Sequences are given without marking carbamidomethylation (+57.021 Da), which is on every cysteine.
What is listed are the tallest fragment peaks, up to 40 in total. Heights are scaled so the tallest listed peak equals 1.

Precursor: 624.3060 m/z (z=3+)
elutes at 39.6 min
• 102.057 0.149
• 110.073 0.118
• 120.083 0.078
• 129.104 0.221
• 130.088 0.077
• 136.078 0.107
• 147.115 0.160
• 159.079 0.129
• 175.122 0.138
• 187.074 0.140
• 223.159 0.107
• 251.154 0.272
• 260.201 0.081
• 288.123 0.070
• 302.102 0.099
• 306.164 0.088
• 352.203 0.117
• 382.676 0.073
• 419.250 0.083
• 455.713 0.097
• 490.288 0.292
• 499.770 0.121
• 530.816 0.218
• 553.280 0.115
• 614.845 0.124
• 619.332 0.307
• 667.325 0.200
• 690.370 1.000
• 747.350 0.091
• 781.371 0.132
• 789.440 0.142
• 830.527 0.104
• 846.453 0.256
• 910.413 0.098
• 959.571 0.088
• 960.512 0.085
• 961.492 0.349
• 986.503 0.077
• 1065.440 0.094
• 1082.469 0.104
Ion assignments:
y1	175.122
y2	306.164
y3	419.250
y4	490.288
y5	619.332
y6	690.370
y7	789.440
y9	961.492
b2	251.154
b3	352.203
b5	553.280
b6	667.325
b7	781.371
b8	910.413
b8++	455.713
b10	1082.469
b7-NH3++	382.676
b10-NH3	1065.440
a2	223.159
internal EN(+0.98)G	302.102
immonium E	102.057
immonium H	110.073
Candidate peptides:
  HLTSNNNEN(+0.98)GVAEAIMR, probability 0.98
Calculated monoisotopic mass: 1869.8639 Da
Precursor error: +17.2 ppm
From protein: Cof-type HAD-IIB family hydrolase (CKN69_07005, A0A2R8A337)
Organism: Carnobacterium divergens
Neutral mass: 1869.896 Da
Residues the ladder does not order: H1-L2, S4-N5, N9-G10

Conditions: The proteins had been digested by trypsin. Which instrument and fragmentation? Q Exactive HF-X and HCD.